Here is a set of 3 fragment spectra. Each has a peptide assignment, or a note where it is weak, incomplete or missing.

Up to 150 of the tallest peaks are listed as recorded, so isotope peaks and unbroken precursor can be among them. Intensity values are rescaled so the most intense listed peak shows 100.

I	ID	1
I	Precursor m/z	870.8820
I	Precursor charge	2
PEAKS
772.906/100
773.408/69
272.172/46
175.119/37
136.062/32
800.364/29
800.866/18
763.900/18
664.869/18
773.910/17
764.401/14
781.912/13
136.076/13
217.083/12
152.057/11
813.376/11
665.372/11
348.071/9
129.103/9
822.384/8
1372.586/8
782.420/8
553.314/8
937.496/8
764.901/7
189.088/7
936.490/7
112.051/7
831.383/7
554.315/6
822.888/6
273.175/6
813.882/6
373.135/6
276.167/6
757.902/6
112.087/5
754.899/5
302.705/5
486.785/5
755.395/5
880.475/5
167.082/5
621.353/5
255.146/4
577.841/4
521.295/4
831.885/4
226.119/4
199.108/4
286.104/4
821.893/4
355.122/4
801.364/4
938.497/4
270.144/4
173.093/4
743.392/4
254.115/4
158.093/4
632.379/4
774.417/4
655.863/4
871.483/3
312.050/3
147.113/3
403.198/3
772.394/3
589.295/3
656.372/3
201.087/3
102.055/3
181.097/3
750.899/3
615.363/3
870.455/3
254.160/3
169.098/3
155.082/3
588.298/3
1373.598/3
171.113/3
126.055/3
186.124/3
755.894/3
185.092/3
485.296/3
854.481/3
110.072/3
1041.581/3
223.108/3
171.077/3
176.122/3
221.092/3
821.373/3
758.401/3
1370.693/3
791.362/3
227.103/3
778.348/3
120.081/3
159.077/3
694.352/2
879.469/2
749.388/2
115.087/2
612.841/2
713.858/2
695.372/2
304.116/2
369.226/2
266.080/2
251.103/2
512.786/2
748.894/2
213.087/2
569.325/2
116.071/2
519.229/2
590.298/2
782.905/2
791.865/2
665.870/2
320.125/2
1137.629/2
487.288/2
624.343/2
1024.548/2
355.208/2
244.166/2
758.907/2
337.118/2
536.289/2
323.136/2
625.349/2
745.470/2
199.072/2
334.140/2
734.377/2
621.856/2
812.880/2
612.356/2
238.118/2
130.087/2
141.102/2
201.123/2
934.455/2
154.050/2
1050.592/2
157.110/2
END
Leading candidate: SESS[Phospho]LSTGS[Phospho]LSTIRR (very low, 25%); SESSLS[Phospho]TGS[Phospho]LSTIRR (very low, 25%); SESS[Phospho]LST[Phospho]GSLSTIRR (very low, 10%); SESSLS[Phospho]T[Phospho]GSLSTIRR (very low, 10%)
The fragments leave the site open.
Labelled peaks for the first candidate: 102.055 imm E | 112.087 imm R-NH3 | 157.110 y1-H2O | 158.093 y1-NH3 | 175.119 y1 | 176.122 y1 iso1 | 189.088 a2 | 199.072 b2-H2O | 217.083 b2 | 286.104 b3-H2O | 304.116 b3 | 373.135 b4-H3PO4 | 486.785 y9-H3PO4²⁺ | 487.288 y9-H3PO4²⁺ iso1 | 615.363 y5-NH3 | 632.379 y5 | 713.858 y13-H3PO4²⁺ | 745.470 y6 | 821.893 p-H3PO4²⁺

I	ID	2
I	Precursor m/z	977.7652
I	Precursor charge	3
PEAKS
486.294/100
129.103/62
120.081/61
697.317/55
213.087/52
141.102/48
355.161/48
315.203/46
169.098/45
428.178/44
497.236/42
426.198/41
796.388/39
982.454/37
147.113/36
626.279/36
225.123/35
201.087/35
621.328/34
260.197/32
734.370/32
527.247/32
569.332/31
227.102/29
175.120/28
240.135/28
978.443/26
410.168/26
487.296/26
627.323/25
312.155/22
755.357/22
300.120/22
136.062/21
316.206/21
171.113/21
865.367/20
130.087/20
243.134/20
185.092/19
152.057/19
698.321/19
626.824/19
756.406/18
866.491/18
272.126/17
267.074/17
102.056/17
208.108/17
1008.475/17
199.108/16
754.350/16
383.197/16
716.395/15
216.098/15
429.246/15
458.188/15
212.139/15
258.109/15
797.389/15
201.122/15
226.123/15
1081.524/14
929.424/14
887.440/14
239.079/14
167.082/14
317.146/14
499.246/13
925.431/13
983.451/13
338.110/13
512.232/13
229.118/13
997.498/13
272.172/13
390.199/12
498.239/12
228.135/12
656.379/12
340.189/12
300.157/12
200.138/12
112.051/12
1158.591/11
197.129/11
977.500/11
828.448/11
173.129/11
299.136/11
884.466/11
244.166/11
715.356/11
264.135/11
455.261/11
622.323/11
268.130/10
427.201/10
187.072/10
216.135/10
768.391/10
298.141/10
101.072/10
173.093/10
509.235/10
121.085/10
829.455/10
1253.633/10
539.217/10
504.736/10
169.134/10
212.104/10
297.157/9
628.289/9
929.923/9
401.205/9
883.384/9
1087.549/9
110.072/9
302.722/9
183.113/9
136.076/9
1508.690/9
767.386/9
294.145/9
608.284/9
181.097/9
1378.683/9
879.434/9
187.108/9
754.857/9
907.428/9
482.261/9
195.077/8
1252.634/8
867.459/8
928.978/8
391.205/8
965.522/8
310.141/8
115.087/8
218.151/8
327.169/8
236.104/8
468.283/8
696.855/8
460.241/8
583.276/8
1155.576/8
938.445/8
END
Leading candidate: S[Phospho]VADAAEAVETVAEPDSQVVEST[Phospho]PELK (fairly high, 90%); S[Phospho]VADAAEAVETVAEPDSQVVES[Phospho]TPELK (very low, 10%)
The fragments leave the site open.
Matched intensity: 41%
Labelled peaks for the first candidate: 101.072 imm Q | 102.056 imm E | 129.103 y1-H2O | 130.087 y1-NH3 | 147.113 y1 | 169.098 b2-H3PO4 | 239.079 a2 | 240.135 b3-H3PO4 | 258.109 internal ADA | 260.197 y2 | 267.074 b2 | 272.126 internal AAE | 298.141 internal AEP | 300.120 internal PDS | 300.157 internal EAV | 338.110 b3 | 340.189 internal PEL | 355.161 b4-H3PO4 | 401.205 internal AVET | 426.198 b5-H3PO4 | 427.201 b5-H3PO4 iso1 | 428.178 internal PDSQ | 468.283 y4-H2O | 486.294 y4 | 487.296 y4 iso1 | 497.236 b6-H3PO4 | 498.239 b6-H3PO4 iso1 | 527.247 internal PDSQV | 569.332 y5-H3PO4 | 626.279 b7-H3PO4 | 697.317 b8-H3PO4 | 698.321 b8-H3PO4 iso1 | 754.350 y6 | 796.388 b9-H3PO4 | 797.389 b9-H3PO4 iso1 | 865.367 y7-H2O | 883.384 y7 | 884.466 y8-H3PO4 | 925.431 b10-H3PO4 | 982.454 y8 | 983.451 y8 iso1 | 1081.524 y9 | 1155.576 y22-H3PO4²⁺ | 1508.690 y13

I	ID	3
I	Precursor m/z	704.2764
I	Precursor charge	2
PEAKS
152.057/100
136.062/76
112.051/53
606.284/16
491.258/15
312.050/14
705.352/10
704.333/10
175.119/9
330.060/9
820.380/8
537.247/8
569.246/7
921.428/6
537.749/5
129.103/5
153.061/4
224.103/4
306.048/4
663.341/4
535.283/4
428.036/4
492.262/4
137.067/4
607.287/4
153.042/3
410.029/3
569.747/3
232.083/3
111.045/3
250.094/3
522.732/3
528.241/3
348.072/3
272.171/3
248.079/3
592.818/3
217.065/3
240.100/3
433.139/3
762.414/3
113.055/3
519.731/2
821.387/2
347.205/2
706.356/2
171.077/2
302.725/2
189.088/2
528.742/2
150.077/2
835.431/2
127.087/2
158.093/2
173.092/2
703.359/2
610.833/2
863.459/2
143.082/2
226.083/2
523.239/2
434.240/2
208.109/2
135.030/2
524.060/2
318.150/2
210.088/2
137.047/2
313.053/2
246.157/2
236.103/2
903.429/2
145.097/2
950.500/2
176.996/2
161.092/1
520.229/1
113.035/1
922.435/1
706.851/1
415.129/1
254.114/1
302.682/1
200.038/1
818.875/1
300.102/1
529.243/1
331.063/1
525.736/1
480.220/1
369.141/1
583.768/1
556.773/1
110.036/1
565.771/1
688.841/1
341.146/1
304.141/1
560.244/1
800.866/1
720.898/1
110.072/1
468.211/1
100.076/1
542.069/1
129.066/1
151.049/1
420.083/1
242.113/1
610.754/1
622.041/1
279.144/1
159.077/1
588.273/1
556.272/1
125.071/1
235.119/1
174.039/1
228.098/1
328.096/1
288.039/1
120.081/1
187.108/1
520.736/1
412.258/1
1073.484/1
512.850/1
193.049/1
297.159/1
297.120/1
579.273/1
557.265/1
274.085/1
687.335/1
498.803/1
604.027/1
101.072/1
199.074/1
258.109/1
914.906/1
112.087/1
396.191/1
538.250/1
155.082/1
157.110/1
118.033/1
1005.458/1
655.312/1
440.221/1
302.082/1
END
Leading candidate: ATS[Phospho]M[Oxidation]TDVDGSTAR (high, 98%)
Matched intensity: 16%
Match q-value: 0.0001
Labelled peaks: 112.087 imm R-NH3 | 145.097 a2 | 155.082 b2-H2O | 157.110 y1-H2O | 158.093 y1-NH3 | 173.092 b2 | 175.119 y1 | 242.113 b3-H3PO4 | 246.157 y2 | 347.205 y3 | 434.240 y4 | 491.258 y5 | 492.262 y5 iso1 | 569.246 y11-H3PO4²⁺ | 569.747 y11-H3PO4²⁺ iso1 | 588.273 y6-H2O | 606.284 y6 | 607.287 y6 iso1 | 820.380 y8 | 821.387 y8 iso1 | 921.428 y9 | 922.435 y9 iso1

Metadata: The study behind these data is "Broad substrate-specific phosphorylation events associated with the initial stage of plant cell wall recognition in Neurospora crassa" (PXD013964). The biological material was derived from Neurospora crassa. Protease used: trypsin. Recorded on Q Exactive.